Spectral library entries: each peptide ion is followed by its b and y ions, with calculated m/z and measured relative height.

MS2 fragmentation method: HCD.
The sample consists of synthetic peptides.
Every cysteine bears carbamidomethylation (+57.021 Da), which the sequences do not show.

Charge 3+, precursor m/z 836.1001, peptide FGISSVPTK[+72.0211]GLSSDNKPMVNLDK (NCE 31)
	147.113 <7> [y1]
	205.097 <27> [b2]
	262.140 <10> [y2]
	318.181 <12> [b3]
	360.191 <3> [y6^2+]
	375.224 <8> [y3]
	405.213 <9> [b4]
	408.718 <1> [y7^2+]
	472.765 <1> [y8^2+]
	489.267 <17> [y4]
	492.245 <6> [b5]
	495.269 <1> [b9^2+]
	529.787 <3> [y9^2+]
	588.335 <4> [y5]
	591.314 <2> [b6]
	623.838 <1> [b12^2+]
	630.816 <1> [y11^2+]
	667.354 <1> [b13^2+]
	674.332 <3> [y12^2+]
	719.376 <2> [y6]
	730.874 <1> [y13^2+]
	759.385 <7> [y14^2+]
	789.414 <1> [b8]
	816.428 <29> [y7]
	859.443 <12> [y15^2+]
	894.462 <2> [b17^2+]
	909.967 <7> [y16^2+]
	944.523 <3> [y8]
	958.493 <100> [y17^2+]
	959.983 <14> [b18^2+]
	1008.028 <8> [y18^2+]
	1009.517 <1> [b19^2+]
	1046.552 <1> [b10]
	1051.544 <8> [y19^2+]
	1058.566 <9> [y9]
	1066.538 <1> [b20^2+]
	1095.060 <16> [y20^2+]
	1151.602 <1> [y21^2+]
	1173.593 <3> [y10]
	1180.112 <2> [y22^2+]
	1180.594 <1> [b22^2+]
	1260.625 <6> [y11]
	1347.657 <12> [y12]
	1460.741 <3> [y13]
	1517.763 <9> [y14]
	1717.879 <1> [y15]
	1818.927 <1> [y16]
	1915.979 <2> [y17]
	1918.958 <1> [b18]

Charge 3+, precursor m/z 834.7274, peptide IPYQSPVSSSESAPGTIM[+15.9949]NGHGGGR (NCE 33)
	175.119 <7> [y1]
	211.144 <14> [b2]
	232.140 <3> [y2]
	242.125 <2> [y5^2+]
	270.635 <1> [y6^2+]
	289.162 <6> [y3]
	327.657 <4> [y7^2+]
	346.183 <25> [y4]
	374.207 <5> [b3]
	401.175 <7> [y8^2+]
	457.717 <5> [y9^2+]
	483.242 <10> [y5]
	502.266 <13> [b4]
	508.241 <4> [y10^2+]
	536.751 <5> [y11^2+]
	540.264 <17> [y6]
	585.278 <100> [y12^2+]
	589.298 <21> [b5]
	620.796 <8> [y13^2+]
	654.307 <21> [y7]
	785.419 <29> [b7]
	801.342 <24> [y8]
	859.382 <4> [y18^2+]
	872.451 <10> [b8]
	914.426 <15> [y9]
	957.442 <10> [y20^2+]
	959.483 <11> [b9]
	1000.958 <6> [y21^2+]
	1015.474 <7> [y10]
	1046.515 <7> [b10]
	1064.987 <2> [y22^2+]
	1072.495 <16> [y11]
	1146.519 <2> [y23^2+]
	1169.548 <90> [y12]
	1175.558 <8> [b11]
	1240.585 <7> [y13]
	1262.590 <5> [b12]
	1327.617 <9> [y14]
	1333.627 <11> [b13]
	1456.660 <2> [y15]
	1543.692 <3> [y16]
	1717.756 <3> [y18]

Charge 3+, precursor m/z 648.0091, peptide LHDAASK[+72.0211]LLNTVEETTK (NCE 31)
	147.113 <100> [y1]
	248.160 <22> [y2]
	251.150 <31> [b2]
	349.208 <21> [y3]
	366.177 <8> [b3]
	398.203 <48> [b7^2+]
	404.208 <7> [y7^2+]
	437.214 <11> [b4]
	454.745 <10> [b8^2+]
	478.251 <64> [y4]
	508.251 <45> [b5]
	511.287 <7> [b9^2+]
	517.772 <7> [y9^2+]
	607.293 <45> [y5]
	668.367 <2> [b12^2+]
	674.372 <2> [y11^2+]
	706.362 <70> [y6]
	795.400 <83> [b7]
	807.409 <42> [y7]
	908.484 <66> [b8]
	921.452 <58> [y8]
	1021.568 <2> [b9]
	1034.536 <67> [y9]

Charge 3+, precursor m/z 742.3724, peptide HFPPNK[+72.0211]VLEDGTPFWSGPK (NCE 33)
	147.113 <99> [y1]
	244.166 <40> [y2]
	285.135 <23> [b2]
	301.187 <21> [y3]
	388.219 <14> [y4]
	397.203 <94> [b6^2+]
	409.713 <14> [y7^2+]
	503.279 <11> [b8^2+]
	574.298 <20> [y5]
	793.399 <55> [b6]
	818.420 <100> [y7]
	892.468 <44> [b7]
	976.489 <22> [y9]
	1091.516 <18> [y10]
	1220.558 <31> [y11]
	1333.642 <18> [y12]